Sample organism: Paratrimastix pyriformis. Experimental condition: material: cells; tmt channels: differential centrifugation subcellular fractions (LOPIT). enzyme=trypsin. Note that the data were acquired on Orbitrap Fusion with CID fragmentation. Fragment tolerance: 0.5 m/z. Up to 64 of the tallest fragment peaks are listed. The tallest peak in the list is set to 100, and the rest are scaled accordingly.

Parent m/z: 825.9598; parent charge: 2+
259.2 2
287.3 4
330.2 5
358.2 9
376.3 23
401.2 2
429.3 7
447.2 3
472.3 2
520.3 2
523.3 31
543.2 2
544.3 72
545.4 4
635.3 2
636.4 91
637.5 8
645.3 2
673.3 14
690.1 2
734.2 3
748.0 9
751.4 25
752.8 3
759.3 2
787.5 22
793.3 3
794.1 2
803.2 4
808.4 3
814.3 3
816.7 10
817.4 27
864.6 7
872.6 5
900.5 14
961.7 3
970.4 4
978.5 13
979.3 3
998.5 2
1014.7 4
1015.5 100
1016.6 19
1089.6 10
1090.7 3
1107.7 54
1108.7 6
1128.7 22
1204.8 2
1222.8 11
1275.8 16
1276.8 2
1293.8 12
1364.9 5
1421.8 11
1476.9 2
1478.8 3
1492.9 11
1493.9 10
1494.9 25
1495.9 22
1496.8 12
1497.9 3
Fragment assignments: y1 +K(+229.16) 376.3; y2 +F 523.3; y3 +I 636.4; y4 +D 751.4; y5 +I 864.6; y6 +N 978.5; y7 +E 1107.7; y8 +D 1222.8; y9 +A 1293.8; y10 +A 1364.9; b1 +(+229.16)-G 287.3; b2 +A 358.2; b3 +A 429.3; b4 +D 544.3; b5 +E 673.3; b6 +N 787.5; b7 +I 900.5; b8 +D 1015.5; b9 +I 1128.7; b10 +F 1275.8; y6-NH3 961.7; y7-H2O 1089.6; y8-H2O 1204.8; b8-NH3 998.5; a1 259.2; a2 330.2; a3 401.2; a7 872.6; b4 13C 545.4; y3 13C 637.5; b8 13C 1016.6; y7 13C 1108.7
Best match: (+229.16)-GAADENIDIFK(+229.16)
Confidence: firm
PTMs: a TMT 6/10/11-plex tag on the N-terminus and a TMT 6/10/11-plex tag on K11 | Molecular formula: C68[13C]8H121N15[15N]2O23 | Calculated mass: 1649.9030 Da | Intensity explained: 75% | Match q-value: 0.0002 | Order not fixed by the main ion series: none